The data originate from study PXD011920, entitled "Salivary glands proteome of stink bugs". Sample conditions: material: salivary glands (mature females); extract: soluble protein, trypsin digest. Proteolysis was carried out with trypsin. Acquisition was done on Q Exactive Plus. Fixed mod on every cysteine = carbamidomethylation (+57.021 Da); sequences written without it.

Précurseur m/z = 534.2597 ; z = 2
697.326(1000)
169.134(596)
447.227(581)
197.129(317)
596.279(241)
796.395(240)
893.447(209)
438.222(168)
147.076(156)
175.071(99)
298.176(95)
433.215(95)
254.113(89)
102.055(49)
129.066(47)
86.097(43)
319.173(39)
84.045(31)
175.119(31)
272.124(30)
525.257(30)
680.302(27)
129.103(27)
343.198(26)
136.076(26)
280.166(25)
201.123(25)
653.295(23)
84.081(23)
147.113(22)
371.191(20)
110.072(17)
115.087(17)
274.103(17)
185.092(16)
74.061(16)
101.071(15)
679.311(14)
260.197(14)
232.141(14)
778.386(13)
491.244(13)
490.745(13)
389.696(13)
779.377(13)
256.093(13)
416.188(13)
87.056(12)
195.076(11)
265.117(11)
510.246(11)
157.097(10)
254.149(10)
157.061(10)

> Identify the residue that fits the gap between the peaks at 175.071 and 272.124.
With a residue mass of 97.053, proline (P) matches the gap of 97.053.

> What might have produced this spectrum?
SSPVTYNSGR
Estimated probability: 0.99
Other contenders: nothing close

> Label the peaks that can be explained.
74.06  Imm-T
87.06  Imm-N
136.08  Imm-Y
147.08  a2
157.06  b2-H2O
157.10  SP-CO internal
169.13  PV-CO internal
175.07  b2
175.12  y1
185.09  SP internal
197.13  PV internal
201.12  VT internal
232.14  y2
254.11  b3-H2O
265.12  TY internal
272.12  b3
280.17  PVT-H2O internal
298.18  PVT internal
319.17  y3
343.20  a4
371.19  b4
389.70  y7-H2O^2
416.19  y4-NH3
433.22  y4
438.22  y8-H2O^2
447.23  y8^2
490.75  y9^2
491.24  y9^2+i
525.26  parent-H2O^2
596.28  y5
679.31  y6-H2O
680.30  y6-NH3
697.33  y6
778.39  y7-H2O
796.40  y7
893.45  y8